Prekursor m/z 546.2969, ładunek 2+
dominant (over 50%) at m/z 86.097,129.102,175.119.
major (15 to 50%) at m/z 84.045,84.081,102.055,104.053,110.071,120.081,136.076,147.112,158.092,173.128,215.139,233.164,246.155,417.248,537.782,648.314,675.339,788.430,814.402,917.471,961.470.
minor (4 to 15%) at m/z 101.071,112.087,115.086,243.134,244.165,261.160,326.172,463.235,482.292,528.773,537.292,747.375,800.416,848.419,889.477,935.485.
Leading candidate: LFREELER
Estimated confidence: 0.98
Lower-ranked matches: none found
Chemical formula: C48H78N14O15
Theoretical neutral mass: 1090.5771 Da
Explained intensity: 61%
Precursor neutral mass: 1090.579 Da
Order taken from the database: L1-F2, R3-E5
Identified fragments: 175.119 = y1, 86.097 = imm. L/I, 675.339 = b5, 917.471 = b7, 537.782 = precursor-NH3^2, 814.402 = y6-NH3, 120.081 = imm. F, 215.139 = int. EL-CO, 233.164 = a2, 417.248 = y3, 788.430 = b6, 158.092 = y1-NH3, 102.055 = imm. E, 84.045 = imm. E-H2O, 961.470 = y7-NH3, 889.477 = a7, 243.134 = int. EL, 537.292 = precursor-H2O^2, 261.160 = b2, 112.087 = imm. R-NH3

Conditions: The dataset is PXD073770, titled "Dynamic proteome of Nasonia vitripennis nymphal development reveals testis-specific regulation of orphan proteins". The material is from Nasonia vitripennis. Peptides were produced with trypsin as the protease. Spectra were acquired on Q Exactive HF.